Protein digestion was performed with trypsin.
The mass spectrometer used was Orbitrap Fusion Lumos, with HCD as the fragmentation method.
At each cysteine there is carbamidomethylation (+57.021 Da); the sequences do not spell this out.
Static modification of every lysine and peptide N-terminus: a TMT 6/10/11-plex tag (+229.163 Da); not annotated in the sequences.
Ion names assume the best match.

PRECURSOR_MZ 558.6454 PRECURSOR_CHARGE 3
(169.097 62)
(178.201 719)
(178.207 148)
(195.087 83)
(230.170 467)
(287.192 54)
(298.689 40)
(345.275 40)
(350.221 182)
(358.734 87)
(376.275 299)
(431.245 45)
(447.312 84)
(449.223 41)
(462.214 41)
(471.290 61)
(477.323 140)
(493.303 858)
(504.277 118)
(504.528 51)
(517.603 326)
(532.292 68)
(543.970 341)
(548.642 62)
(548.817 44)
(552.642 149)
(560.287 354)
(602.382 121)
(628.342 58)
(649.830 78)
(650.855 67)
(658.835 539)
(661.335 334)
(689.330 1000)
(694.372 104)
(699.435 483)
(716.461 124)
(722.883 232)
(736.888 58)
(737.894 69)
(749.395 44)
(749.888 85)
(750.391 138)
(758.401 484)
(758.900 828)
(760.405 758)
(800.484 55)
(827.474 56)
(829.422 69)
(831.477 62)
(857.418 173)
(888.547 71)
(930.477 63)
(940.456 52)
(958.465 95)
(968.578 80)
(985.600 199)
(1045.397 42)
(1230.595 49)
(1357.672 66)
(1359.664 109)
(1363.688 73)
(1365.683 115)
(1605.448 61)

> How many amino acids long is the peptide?
The peptide has 12 residues.

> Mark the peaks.
y1+ +K 376.275
y4+ +PSR 716.461
y4++ 358.734
y6+ +AT 888.547
y7+ +P 985.600
y7++ 493.303
y10++ +GEE 650.855
y11++ +S 694.372
b1+ +G 287.192
b3+ +SG 431.245
b4+ +E 560.287
b5+ +E 689.330
b7+ +PA 857.418
b8+ +T 958.465
b11++ +PSR 649.830
y3-NH3+ 602.382
y4-NH3+ 699.435
y4-NH3++ 350.221
y5-NH3+ 800.484
y7-NH3+ 968.578
y8-H2O++ 548.817
b8-H2O+ 940.456
a4+ 532.292
a5+ 661.335
a7+ 829.422
a8+ 930.477
parent-H2O+++ 552.642
whole tag 230.170

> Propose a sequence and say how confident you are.
GSGEEPATPSRK
How sure: confident, 99%

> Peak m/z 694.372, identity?
The ion y11++ gives the peak at m/z 694.372; it corresponds to the last 11 residues (SGEEPATPSRK), charge 2+.

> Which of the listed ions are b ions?
b1, b3, b4, b5, b7, b8 and b11.